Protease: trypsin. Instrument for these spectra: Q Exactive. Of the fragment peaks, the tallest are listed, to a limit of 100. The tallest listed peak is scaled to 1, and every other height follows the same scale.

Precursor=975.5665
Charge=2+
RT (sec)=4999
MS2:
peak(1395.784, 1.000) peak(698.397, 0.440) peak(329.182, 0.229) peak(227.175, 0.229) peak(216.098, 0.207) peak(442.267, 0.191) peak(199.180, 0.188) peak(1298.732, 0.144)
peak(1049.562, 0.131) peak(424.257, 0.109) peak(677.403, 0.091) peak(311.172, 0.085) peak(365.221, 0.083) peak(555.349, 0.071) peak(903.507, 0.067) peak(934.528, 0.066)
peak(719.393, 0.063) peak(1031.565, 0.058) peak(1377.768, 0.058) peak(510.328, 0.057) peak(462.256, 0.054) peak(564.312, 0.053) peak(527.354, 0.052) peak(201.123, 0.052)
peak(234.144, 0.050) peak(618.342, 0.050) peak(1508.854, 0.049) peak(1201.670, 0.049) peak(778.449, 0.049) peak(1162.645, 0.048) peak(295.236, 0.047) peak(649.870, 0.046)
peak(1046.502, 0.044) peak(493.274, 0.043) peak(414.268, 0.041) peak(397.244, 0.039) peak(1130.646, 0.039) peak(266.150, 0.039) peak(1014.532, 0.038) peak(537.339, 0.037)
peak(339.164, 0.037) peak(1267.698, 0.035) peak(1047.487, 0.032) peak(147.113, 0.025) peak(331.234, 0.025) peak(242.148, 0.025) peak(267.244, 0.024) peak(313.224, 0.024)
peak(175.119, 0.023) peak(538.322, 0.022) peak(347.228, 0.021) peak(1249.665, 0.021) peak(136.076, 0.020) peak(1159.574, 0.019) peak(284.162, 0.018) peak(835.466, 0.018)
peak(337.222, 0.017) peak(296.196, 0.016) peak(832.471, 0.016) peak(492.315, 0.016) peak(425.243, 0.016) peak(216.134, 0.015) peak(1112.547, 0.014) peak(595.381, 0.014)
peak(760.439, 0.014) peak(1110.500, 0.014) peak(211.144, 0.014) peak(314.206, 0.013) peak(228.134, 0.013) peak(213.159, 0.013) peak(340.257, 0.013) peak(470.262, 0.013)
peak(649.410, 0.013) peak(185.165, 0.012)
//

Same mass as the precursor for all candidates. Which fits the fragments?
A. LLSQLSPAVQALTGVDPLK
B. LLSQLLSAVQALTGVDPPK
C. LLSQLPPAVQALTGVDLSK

Answer: C
Matched fragment ions of the b and y series: 8 for A, 8 for B and 20 for C.

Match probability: 0.99
Interpreted peaks: 147.113 -> y1 | 234.144 -> y2 | 347.228 -> y3 | 462.256 -> y4 | 618.342 -> y6 | 719.393 -> y7 | 832.471 -> y8 | 903.507 -> y9 | 1031.565 -> y10 | 1130.646 -> y11 | 1201.670 -> y12 | 1298.732 -> y13 | 649.870 -> y13^2 | 1395.784 -> y14 | 698.397 -> y14^2 | 1508.854 -> y15 | 227.175 -> b2 | 314.206 -> b3 | 442.267 -> b4 | 555.349 -> b5 | 216.134 -> y2-H2O | 1014.532 -> y10-NH3 | 1377.768 -> y14-H2O | 296.196 -> b3-H2O | 424.257 -> b4-H2O | 425.243 -> b4-NH3 | 537.339 -> b5-H2O | 538.322 -> b5-NH3 | 199.180 -> a2 | 414.268 -> a4 | 527.354 -> a5 | 201.123 -> internal LS | 211.144 -> internal LP | 216.098 -> internal SQ | 228.134 -> internal VQ | 242.148 -> internal QL | 266.150 -> internal PPA | 311.172 -> internal LSQ-H2O | 329.182 -> internal LSQ | 365.221 -> internal PPAV | 493.274 -> internal PPAVQ | 564.312 -> internal PPAVQA